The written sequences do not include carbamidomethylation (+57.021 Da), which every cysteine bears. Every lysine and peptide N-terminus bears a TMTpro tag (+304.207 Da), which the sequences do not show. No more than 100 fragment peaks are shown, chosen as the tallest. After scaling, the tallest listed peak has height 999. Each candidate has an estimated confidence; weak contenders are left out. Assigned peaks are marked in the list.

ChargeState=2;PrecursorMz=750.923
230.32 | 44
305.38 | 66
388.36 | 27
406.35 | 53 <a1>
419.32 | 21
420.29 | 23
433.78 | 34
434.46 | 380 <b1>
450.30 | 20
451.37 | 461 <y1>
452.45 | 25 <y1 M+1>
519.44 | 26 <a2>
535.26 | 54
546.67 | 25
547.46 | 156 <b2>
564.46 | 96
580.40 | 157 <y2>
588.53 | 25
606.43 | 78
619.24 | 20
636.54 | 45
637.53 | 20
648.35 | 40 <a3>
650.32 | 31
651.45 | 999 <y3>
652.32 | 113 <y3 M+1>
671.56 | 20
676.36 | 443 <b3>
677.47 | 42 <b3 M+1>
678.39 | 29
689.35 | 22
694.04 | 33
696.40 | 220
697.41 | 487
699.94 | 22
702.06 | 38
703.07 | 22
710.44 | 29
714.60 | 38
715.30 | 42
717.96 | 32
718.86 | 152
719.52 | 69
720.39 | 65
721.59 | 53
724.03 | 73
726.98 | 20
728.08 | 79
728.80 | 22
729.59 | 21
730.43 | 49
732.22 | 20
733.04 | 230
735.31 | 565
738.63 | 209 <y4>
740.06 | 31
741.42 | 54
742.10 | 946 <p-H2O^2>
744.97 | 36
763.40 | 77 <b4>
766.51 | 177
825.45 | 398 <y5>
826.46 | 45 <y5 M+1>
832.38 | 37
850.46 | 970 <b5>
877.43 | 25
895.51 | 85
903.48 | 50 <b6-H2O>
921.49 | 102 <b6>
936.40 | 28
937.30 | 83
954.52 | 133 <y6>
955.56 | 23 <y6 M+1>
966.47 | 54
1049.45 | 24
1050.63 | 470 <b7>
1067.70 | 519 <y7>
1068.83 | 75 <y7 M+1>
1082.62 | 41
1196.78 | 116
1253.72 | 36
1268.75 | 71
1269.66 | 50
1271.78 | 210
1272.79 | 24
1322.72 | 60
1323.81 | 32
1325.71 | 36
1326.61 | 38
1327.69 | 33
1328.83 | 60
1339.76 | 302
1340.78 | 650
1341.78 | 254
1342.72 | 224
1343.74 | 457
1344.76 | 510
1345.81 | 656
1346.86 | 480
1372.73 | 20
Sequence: ELESSAEK
Estimated probability: 99%
Alternative assignments: none found
Mods: only the fixed ones
Molecular formula: C52[13C]14H111N11[15N]4O23
Cleavages seen: 7 of 7
Source protein: Angiomotin-like protein 2 (AMOTL2, Q9Y2J4)
Protein positions: 334-341
Neutral mass: 1499.831 Da

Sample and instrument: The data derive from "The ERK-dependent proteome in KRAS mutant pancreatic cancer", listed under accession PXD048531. Organism of origin: Homo sapiens. Sample conditions: material: cultured cells; health: pancreatic ductal adenocarcinoma (KRAS mutant); extract: total peptides (global proteome); multiplexed conditions: SCH772984 1 uM vs vehicle (DMSO), 1 h and 24 h; fraction: 8. Enzymatic digestion was performed using trypsin. Recorded with CID fragmentation (instrument: Orbitrap Fusion Lumos). Low-resolution MS/MS; allow 0.5 m/z on fragment masses.